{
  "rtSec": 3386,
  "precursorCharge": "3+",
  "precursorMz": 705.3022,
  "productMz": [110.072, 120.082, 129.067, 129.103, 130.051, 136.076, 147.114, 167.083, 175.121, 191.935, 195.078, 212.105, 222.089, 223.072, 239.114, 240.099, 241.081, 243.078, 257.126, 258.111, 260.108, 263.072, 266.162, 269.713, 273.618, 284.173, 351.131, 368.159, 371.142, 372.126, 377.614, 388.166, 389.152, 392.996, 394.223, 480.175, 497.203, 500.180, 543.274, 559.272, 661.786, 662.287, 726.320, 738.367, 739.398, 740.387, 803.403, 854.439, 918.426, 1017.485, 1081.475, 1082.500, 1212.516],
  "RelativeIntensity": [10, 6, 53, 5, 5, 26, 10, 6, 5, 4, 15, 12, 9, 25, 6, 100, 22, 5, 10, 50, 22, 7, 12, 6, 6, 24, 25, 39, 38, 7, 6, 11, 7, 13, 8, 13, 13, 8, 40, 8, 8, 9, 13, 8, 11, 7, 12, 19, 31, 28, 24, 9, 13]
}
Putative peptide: EQQEMQQMYDM(ox)IMQHK
Assignment confidence: 75%
Could also be: EQQEMQQMYDMIM(ox)QHK, probability 25%
Protein: SURP and G-patch domain-containing protein 1 (SUGP1, Q8IWZ8)
What each peak is for the first candidate: b2-H2O+ (240.099) | b2+ (258.111) | y4+ (543.274) | b3-H2O+ (368.159) | int QEM-H2O (371.142) | y7+ (918.426) | y8-CH4SO+ (1017.485) | immonium Y (136.076) | y2+ (284.173) | y8+ (1081.475) | b2-NH3+ (241.081) | int MQ (260.108) | y9+ (1212.516) | y11-NH3++ (726.320) | b4-H2O+ (497.203) | y6+ (803.403) | y2-H2O+ (266.162) | y6-CH4SO+ (739.398) | int MQQ (388.166) | immonium H (110.072) | y1+ (147.114) | int QQ (257.126) | y10-NH3++ (662.287) | y3-H2O+ (394.223) | y10-H2O++ (661.786) | int DM(ox) (263.072) | int QEM (389.152) | y1-H2O+ (129.103)

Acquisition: The sample material stems from Homo sapiens. Cleaved with trypsin. Precursors were fragmented using HCD.